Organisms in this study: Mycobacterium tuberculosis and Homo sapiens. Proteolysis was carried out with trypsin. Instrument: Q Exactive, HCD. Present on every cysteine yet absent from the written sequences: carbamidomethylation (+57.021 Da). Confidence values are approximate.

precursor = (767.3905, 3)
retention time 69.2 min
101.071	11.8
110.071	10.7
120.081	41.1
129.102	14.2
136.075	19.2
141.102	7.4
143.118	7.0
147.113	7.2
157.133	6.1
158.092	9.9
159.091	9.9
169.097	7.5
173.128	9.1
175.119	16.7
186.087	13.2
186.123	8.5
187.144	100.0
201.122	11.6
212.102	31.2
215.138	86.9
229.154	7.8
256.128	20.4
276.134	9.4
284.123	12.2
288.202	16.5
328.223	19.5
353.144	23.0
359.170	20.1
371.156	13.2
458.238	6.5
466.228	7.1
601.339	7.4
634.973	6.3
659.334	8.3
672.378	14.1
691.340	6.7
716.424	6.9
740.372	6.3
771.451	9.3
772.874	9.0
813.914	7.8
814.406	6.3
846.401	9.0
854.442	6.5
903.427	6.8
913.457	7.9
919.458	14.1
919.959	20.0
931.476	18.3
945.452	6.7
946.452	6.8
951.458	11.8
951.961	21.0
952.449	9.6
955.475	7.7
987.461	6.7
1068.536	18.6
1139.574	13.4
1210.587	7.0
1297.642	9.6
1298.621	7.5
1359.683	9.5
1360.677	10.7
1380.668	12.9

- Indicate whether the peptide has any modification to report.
  Yes; oxidation on M9.

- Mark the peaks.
  175.12 -> y1 +R, 601.34 -> y5, 672.38 -> y6 +A, 771.45 -> y7 +V, 931.48 -> y8 +C, 1068.54 -> y9 +H, 1139.57 -> y10 +A, 1297.64 -> y12 +SA, 951.46 -> y17²⁺, 215.14 -> b2 +TL, 328.22 -> b3 +I, 158.09 -> y1-NH3, 919.46 -> y17-CH4SO²⁺, 187.14 -> a2, 141.10 -> int AP-CO, 169.10 -> int AP, 186.09 -> int AN, 212.10 -> int PN, 359.17 -> int PNF, 458.24 -> int PNFV, 110.07 -> immonium H, 120.08 -> immonium F, 919.96 -> y17-CH4SO²⁺ 13C, 951.96 -> y17²⁺ 13C

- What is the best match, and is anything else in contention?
  1. TLIAPNFVM[+15.9949]SAAHCVANVNVR | very strong, 98%

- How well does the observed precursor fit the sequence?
  Error in ppm: -3.0 (calculated m/z 767.3928).